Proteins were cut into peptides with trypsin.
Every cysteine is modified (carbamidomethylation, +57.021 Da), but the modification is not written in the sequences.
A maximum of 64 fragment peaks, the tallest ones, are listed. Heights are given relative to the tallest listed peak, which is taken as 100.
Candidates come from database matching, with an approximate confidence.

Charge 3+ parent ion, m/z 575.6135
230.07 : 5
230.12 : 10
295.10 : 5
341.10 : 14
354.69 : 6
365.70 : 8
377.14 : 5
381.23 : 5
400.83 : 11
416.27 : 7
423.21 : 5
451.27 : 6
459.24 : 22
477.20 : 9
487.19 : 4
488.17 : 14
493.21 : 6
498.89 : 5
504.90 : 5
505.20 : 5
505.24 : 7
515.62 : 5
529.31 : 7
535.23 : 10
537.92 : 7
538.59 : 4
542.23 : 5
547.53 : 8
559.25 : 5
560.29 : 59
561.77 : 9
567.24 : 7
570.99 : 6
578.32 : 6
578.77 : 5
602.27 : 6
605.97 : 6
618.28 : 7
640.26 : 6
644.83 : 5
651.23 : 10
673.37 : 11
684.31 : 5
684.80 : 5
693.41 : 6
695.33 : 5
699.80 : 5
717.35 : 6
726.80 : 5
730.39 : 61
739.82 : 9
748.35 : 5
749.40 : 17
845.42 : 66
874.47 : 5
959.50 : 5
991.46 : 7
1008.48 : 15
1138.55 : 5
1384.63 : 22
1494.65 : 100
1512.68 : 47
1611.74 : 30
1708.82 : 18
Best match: LVQDNFYDGLTFHR - very strong, 99%
Modifications: none
Calculated monoisotopic mass: 1723.8318 Da
Error: -7.6 ppm
Intensity explained: 48%
Bonds covered: 9 of 13
Neutral mass: 1723.819 Da
Fragment ions: 459.24 (y3), 230.12 (y3^2), 560.29 (y4), 673.37 (y5), 730.39 (y6), 365.70 (y6^2), 845.42 (y7), 423.21 (y7^2), 1008.48 (y8), 1384.63 (y11), 1512.68 (y12), 504.90 (y12^3), 1611.74 (y13), 537.92 (y13^3), 717.35 (b6), 991.46 (y8-NH3), 377.14 (internal DNF)